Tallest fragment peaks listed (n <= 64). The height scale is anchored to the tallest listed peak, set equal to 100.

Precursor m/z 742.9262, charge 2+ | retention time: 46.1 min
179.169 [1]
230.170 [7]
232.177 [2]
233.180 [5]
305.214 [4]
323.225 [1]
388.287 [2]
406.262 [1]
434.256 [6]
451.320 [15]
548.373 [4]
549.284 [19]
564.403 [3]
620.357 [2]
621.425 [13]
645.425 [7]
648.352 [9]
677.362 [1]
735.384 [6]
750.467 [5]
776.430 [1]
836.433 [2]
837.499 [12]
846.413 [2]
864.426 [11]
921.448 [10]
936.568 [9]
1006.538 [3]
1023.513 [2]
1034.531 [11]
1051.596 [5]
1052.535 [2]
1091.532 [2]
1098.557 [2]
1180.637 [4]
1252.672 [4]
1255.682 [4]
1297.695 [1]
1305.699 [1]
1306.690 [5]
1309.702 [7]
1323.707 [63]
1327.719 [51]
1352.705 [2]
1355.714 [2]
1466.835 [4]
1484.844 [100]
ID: (tmtpro)-EDVSEGLK(tmtpro) 0.99
PTMs: a TMTpro tag on the N-terminus and a TMTpro tag on K8
Chemical formula: C52[13C]14H111N11[15N]4O22
Calculated monoisotopic mass: 1483.8379 Da
Precursor error: -0.0 ppm
Intensity explained: 57%
Bond coverage: 7 of 7
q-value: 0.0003
Taxon: Rattus norvegicus
Neutral mass: 1483.838 Da
Order taken from the database: none
Fragment matches: 305.214: cleaved tag, 406.262: a1, 434.256: b1, 451.320: y1, 549.284: b2, 564.403: y2, 620.357: a3, 621.425: y3, 648.352: b3, 735.384: b4, 750.467: y4, 836.433: a5, 837.499: y5, 846.413: b5-H2O, 864.426: b5, 921.448: b6, 936.568: y6, 1006.538: a7, 1034.531: b7, 1051.596: y7, 1484.844: precursor

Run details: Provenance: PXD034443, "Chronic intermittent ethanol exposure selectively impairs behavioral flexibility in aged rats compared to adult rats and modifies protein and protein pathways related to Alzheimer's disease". Origin (species): Rattus norvegicus. The sample: material: hippocampus; time: aged (70 weeks old at start); tmt mix: ethanol gavage and water gavage rats; fraction: 15. enzyme=trypsin. Acquisition instrument: Q Exactive HF.